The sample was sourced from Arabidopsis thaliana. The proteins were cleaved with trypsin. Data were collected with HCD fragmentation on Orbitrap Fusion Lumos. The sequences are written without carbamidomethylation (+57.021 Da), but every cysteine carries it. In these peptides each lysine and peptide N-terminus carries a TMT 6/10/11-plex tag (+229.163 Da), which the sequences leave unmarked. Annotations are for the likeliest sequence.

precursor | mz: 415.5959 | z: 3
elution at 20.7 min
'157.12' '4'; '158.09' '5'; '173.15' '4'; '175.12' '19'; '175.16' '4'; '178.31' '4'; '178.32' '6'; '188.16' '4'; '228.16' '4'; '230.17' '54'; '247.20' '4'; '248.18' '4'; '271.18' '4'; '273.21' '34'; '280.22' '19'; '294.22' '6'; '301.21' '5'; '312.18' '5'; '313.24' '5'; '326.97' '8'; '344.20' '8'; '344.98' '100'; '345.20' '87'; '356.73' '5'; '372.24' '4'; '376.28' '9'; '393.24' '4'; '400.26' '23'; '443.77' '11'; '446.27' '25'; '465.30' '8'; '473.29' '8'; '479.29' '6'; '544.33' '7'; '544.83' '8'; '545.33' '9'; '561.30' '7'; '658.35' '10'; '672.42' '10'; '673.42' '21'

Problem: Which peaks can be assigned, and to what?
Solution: 230.17 is tag ion, 446.27 is y4, 400.26 is b3^2, 175.12 is y1, 443.77 is b4^2, 658.35 is y6, 561.30 is y5, 479.29 is b5^2, 294.22 is b1^2, 158.09 is y1-17, 271.18 is y2-17

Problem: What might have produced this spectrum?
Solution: KPN(+0.98)SALR, very high

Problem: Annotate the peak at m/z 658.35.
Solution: For m/z 658.35, the assignment is y6: the last 6 residues (PNSALR), charge 1+.

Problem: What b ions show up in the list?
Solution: b1, b3, b4 and b5.